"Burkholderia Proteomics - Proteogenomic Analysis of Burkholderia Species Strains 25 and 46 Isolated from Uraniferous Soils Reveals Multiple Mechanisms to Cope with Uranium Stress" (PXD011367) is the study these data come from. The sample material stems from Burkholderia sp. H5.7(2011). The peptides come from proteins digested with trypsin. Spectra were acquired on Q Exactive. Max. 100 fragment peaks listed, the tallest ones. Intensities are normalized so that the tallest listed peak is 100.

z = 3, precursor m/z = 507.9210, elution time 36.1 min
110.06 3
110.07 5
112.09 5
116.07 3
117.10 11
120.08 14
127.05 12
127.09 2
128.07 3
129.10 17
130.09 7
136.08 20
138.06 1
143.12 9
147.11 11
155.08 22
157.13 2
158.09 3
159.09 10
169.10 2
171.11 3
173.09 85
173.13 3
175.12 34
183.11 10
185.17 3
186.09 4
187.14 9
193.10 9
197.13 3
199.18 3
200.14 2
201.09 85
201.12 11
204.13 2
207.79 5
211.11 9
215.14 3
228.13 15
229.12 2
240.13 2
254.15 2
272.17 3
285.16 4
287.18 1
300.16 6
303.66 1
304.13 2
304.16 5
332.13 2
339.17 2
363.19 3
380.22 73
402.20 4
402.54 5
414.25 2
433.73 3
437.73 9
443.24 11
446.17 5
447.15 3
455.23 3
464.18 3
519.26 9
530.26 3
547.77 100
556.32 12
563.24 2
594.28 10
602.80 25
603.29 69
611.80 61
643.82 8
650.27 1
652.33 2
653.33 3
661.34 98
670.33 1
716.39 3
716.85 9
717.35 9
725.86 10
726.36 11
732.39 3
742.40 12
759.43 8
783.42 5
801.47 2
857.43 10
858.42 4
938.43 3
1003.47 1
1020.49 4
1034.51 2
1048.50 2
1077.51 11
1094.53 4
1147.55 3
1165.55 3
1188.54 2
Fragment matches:
- y1+, 175.12
- y2+, 304.16
- y4++, 287.18
- y5+, 759.43
- y5++, 380.22
- y6++, 437.73
- y7++, 519.26
- y8++, 547.77
- y9++, 611.80
- y10++, 661.34
- y11++, 725.86
- b2+, 201.09
- b3+, 300.16
- y1-NH3+, 158.09
- y3-NH3+, 443.24
- y4-NH3+, 556.32
- y5-NH3+, 742.40
- y6-NH3+, 857.43
- y7-NH3+, 1020.49
- y8-NH3+, 1077.51
- y9-H2O++, 602.80
- y9-NH3++, 603.29
- y10-H2O++, 652.33
- y11-H2O++, 716.85
- y11-NH3++, 717.35
- a2+, 173.09
- int QG, 186.09
- int VQ-CO, 200.14
- int VQ, 228.13
- int Q(deam)V, 229.12
- int VQG, 285.16
- int QGYD, 464.18
- imm R-NH3, 112.09
- imm Y, 136.08
- imm W, 159.09
- y11++ isotope, 726.36
Match: AQ(deam)VQGYDWLRER (confidence 99%)
Error: +2.6 ppm
Share of listed intensity explained: 73%
Backbone bonds with an ion: 10 of 11
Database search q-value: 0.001
Neutral mass: 1520.741 Da
Stretches of unproven order: L9-R10